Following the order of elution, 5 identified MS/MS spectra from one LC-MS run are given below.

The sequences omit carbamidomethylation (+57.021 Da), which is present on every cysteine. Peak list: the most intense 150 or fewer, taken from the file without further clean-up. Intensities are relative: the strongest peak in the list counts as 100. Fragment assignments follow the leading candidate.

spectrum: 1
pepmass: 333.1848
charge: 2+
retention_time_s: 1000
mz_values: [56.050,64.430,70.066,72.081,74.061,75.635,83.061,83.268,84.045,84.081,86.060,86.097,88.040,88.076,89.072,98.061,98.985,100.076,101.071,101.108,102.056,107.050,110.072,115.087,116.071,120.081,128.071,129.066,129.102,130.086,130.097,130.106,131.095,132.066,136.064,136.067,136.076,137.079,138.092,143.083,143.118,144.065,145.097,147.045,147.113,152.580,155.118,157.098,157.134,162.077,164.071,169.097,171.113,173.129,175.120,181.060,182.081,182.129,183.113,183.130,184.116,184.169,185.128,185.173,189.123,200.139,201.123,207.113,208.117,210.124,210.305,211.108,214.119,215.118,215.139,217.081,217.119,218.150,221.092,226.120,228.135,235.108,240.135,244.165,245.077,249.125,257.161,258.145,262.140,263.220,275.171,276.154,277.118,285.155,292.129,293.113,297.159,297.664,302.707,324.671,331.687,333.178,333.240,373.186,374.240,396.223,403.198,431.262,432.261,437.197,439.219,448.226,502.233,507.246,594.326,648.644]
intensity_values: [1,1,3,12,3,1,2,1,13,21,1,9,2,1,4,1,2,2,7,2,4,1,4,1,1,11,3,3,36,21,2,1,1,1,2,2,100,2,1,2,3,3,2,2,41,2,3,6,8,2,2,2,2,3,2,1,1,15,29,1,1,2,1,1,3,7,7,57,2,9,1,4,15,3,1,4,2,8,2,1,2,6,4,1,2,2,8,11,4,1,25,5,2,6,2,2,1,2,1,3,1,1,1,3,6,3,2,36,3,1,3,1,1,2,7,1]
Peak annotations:
m/z 147.113: y1 +K
m/z 218.150: y2 +A
m/z 275.171: y3 +G
m/z 374.240: y4 +V
m/z 431.262: y5 +G
m/z 594.326: y6 +Y
m/z 297.664: y6++
m/z 235.108: b2 +AY
m/z 292.129: b3 +G
m/z 129.102: y1-H2O
m/z 130.086: y1-NH3
m/z 200.139: y2-H2O
m/z 201.123: y2-NH3
m/z 257.161: y3-H2O
m/z 258.145: y3-NH3
m/z 373.186: b4-H2O
m/z 207.113: a2
m/z 324.671: parent-NH3++
m/z 101.071: internal GA-CO
m/z 129.066: internal GA
m/z 157.098: internal GV
m/z 214.119: internal GVG
m/z 221.092: internal YG
m/z 228.135: internal VGA
m/z 285.155: internal GVGA
m/z 72.081: immonium V
m/z 84.081: immonium K-NH3
m/z 101.108: immonium K
m/z 136.076: immonium Y
m/z 130.106: y1-H2O 13C
m/z 137.079: immonium Y 13C
m/z 208.117: a2 13C
m/z 432.261: y5 13C
Possible peptides:
  AYGVGAK 99%
Matched intensity: 66%; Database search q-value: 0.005

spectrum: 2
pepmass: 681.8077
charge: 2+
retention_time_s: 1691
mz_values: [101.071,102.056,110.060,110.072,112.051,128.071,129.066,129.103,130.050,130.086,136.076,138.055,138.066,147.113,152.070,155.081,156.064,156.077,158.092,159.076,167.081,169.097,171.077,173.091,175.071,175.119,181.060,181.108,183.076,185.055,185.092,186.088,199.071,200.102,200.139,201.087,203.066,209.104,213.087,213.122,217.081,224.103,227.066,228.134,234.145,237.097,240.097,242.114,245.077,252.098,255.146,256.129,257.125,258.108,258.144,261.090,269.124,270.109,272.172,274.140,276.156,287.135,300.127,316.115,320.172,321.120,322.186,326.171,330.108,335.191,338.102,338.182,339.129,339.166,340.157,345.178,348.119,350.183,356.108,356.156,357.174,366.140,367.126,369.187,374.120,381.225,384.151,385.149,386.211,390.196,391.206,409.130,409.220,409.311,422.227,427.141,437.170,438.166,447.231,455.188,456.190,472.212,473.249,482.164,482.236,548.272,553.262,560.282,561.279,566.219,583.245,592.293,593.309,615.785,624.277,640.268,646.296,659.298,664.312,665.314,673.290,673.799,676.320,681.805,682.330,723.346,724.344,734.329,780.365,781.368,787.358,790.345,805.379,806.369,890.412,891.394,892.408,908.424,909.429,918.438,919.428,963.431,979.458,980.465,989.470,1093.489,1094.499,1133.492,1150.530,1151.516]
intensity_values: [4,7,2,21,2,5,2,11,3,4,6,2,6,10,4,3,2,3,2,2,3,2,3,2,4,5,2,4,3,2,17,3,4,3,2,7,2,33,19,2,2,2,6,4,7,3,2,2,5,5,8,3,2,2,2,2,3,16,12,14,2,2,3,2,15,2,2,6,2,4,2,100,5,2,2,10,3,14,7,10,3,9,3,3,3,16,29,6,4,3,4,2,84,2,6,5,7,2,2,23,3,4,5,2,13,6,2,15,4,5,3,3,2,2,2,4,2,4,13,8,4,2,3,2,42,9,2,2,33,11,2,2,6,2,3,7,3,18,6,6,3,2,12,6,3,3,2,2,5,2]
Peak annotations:
m/z 147.113: y1 +K
m/z 276.156: y2 +E
m/z 390.196: y4 +GG
m/z 548.272: y6 +GT
m/z 676.320: y7 +Q
m/z 805.379: y8 +E
m/z 918.438: y9 +L
m/z 245.077: b2 +ED
m/z 374.120: b3 +E
m/z 129.103: y1-H2O
m/z 130.086: y1-NH3
m/z 258.144: y2-H2O
m/z 659.298: y7-NH3
m/z 787.358: y8-H2O
m/z 227.066: b2-H2O
m/z 356.108: b3-H2O
m/z 427.141: b4-H2O
m/z 102.056: a1
m/z 217.081: a2
m/z 673.290: parent-NH3++
m/z 681.805: parent++
m/z 101.071: immonium Q
Possible peptides:
  EDEALEQGTGGEK 90%
Matched intensity: 10%; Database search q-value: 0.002

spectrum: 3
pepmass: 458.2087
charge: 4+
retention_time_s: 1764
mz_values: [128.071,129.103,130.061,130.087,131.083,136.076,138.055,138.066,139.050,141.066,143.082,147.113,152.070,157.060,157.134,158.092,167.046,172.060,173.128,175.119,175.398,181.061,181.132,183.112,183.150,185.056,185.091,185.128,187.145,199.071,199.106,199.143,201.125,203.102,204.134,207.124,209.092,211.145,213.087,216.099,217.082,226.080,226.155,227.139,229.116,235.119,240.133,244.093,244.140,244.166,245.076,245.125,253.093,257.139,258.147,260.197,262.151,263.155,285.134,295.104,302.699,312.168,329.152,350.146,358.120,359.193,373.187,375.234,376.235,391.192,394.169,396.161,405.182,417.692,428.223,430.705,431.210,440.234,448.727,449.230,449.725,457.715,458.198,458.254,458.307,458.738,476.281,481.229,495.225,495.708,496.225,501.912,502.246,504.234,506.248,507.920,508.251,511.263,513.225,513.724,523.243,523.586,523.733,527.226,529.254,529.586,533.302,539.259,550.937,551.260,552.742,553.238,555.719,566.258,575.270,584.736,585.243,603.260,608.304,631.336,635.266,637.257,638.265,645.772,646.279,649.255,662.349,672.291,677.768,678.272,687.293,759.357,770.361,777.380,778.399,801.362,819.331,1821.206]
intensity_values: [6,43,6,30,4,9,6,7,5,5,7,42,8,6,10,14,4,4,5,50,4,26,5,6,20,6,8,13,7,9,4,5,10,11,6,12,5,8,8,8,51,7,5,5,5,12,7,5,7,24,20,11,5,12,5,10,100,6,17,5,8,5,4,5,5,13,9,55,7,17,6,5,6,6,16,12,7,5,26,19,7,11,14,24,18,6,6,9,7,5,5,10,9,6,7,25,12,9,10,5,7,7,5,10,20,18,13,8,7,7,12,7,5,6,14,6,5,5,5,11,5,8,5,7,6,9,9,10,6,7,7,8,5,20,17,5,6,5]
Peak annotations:
m/z 175.119: y1 +R
m/z 262.151: y2 +S
m/z 375.234: y3 +L
m/z 476.281: y4 +T
m/z 533.302: y5 +G
m/z 662.349: y6 +E
m/z 777.380: y7 +D
m/z 506.248: y9++ +PH
m/z 529.254: y14+++
m/z 245.076: b2 +DE
m/z 672.291: b6
m/z 819.331: b7 +M(+15.99)
m/z 527.226: b9++ +PH
m/z 584.736: b10++ +D
m/z 649.255: b11++ +E
m/z 677.768: b12++ +G
m/z 158.092: y1-NH3
m/z 244.140: y2-H2O
m/z 245.125: y2-NH3
m/z 258.147: y5-H2O++
m/z 759.357: y7-H2O
m/z 539.259: b5-H2O
m/z 217.082: a2
m/z 350.146: internal PHD
m/z 359.193: internal GTLS
m/z 428.223: internal VRGD
m/z 637.257: internal PHDEGT
m/z 263.155: y2 13C
m/z 376.235: y3 13C
m/z 529.586: y14+++ 13C
m/z 585.243: b10++ 13C
m/z 638.265: internal PHDEGT 13C
m/z 678.272: b12++ 13C
Possible peptides:
  DEVRGDM(+15.99)PHDEGTLSR 99%
Matched intensity: 35%; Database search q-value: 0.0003

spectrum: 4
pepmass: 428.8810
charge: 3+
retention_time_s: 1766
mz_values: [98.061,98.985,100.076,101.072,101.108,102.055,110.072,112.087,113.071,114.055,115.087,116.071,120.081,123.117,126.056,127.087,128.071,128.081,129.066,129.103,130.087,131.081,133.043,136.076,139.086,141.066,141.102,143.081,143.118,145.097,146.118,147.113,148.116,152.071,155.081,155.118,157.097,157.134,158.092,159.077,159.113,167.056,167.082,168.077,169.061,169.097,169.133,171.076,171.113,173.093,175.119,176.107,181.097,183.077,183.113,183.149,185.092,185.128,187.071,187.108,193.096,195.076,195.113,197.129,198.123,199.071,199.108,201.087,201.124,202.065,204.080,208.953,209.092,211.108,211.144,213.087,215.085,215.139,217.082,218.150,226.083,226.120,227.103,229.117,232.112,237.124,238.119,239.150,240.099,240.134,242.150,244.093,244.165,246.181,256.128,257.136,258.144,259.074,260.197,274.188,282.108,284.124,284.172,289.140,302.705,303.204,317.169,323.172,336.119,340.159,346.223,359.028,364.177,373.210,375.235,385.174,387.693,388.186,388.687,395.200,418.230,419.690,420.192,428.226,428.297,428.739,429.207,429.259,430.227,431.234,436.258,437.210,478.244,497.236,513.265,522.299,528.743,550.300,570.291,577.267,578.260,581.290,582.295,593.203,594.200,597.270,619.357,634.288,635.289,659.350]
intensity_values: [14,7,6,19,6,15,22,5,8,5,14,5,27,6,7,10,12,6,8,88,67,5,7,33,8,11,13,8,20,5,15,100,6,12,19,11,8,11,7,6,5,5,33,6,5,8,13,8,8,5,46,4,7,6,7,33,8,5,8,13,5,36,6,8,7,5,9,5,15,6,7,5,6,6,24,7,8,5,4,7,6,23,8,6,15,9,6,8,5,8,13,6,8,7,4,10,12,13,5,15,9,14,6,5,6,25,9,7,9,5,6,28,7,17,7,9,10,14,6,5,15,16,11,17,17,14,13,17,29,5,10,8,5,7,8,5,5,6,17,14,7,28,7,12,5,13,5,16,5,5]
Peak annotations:
m/z 147.113: y1 +K
m/z 373.210: y3 +PE
m/z 187.108: y3++
m/z 577.267: y5 +M(+15.99)G
m/z 289.140: y5++
m/z 634.288: y6 +G
m/z 211.144: b2 +LP
m/z 436.258: b4 +PQ
m/z 550.300: b5 +N
m/z 129.103: y1-H2O
m/z 130.087: y1-NH3
m/z 258.144: y2-H2O
m/z 513.265: y5-CH4SO
m/z 257.136: y5-CH4SO++
m/z 570.291: y6-CH4SO
m/z 528.743: y10-H2O++
m/z 183.149: a2
m/z 284.124: internal GPE
m/z 323.172: internal PPQ
m/z 340.159: internal PQN
m/z 101.072: immonium Q
m/z 101.108: immonium K
m/z 102.055: immonium E
m/z 148.116: y1 13C
m/z 635.289: y6 13C
Possible peptides:
  LPPQNTGM(+15.99)GPEK 99%
Matched intensity: 29%; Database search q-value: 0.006

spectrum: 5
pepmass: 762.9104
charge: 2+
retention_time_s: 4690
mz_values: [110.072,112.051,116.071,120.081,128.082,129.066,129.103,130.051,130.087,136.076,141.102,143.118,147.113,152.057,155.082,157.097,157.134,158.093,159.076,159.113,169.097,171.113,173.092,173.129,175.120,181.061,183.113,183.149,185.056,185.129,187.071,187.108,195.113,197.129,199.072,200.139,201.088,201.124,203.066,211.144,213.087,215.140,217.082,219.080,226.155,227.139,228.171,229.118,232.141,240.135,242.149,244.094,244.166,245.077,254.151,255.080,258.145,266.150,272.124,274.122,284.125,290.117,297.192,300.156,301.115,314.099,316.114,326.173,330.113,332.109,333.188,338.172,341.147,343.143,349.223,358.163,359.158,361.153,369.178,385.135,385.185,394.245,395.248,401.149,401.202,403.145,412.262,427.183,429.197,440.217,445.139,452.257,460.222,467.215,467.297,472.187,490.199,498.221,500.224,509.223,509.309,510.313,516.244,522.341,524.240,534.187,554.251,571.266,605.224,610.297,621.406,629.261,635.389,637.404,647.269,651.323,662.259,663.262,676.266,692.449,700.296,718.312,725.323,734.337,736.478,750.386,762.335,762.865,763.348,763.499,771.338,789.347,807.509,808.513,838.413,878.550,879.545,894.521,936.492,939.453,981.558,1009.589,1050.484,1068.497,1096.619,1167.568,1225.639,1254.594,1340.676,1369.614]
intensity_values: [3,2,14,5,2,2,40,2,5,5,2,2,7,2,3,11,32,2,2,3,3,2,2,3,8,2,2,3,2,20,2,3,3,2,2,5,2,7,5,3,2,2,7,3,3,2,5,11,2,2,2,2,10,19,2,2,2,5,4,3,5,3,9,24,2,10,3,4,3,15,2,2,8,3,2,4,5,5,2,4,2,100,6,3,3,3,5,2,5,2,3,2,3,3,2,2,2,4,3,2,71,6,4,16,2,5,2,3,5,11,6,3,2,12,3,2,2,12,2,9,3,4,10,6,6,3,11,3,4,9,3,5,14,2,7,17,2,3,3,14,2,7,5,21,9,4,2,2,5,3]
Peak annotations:
m/z 116.071: y1 +P
m/z 244.166: y2 +K
m/z 509.309: y5 +PPA
m/z 637.404: y6 +K
m/z 736.478: y7 +V
m/z 807.509: y8 +A
m/z 878.550: y9 +A
m/z 1009.589: y10 +M
m/z 1096.619: y11 +S
m/z 1340.676: y13 +DE
m/z 185.129: b2 +AL
m/z 300.156: b3 +D
m/z 429.197: b4 +E
m/z 647.269: b6 +SM
m/z 718.312: b7 +A
m/z 789.347: b8 +A
m/z 226.155: y2-H2O
m/z 227.139: y2-NH3
m/z 297.192: y3-H2O
m/z 394.245: y4-H2O
m/z 498.221: b5-H2O
m/z 629.261: b6-H2O
m/z 700.296: b7-H2O
m/z 771.338: b8-H2O
m/z 157.134: a2
m/z 401.202: a4
m/z 242.149: internal AAV
m/z 266.150: internal PPA
m/z 274.122: internal MAA
m/z 290.117: internal SMA
m/z 314.099: internal DES-H2O
m/z 332.109: internal DES
m/z 358.163: internal LDE
m/z 361.153: internal SMAA
m/z 395.248: y4-H2O 13C
m/z 510.313: y5 13C
m/z 808.513: y8 13C
Possible peptides:
  ALDESMAAVKPPAKP 99%
Matched intensity: 47%; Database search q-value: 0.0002

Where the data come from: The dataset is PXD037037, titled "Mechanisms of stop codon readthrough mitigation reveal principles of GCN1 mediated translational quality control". The study covers Caenorhabditis elegans and Homo sapiens. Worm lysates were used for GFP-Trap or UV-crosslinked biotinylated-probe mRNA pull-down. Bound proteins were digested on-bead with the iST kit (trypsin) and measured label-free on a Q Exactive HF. The protease here was trypsin. The fragmentation method was HCD, and the measurements were made on Q Exactive HF.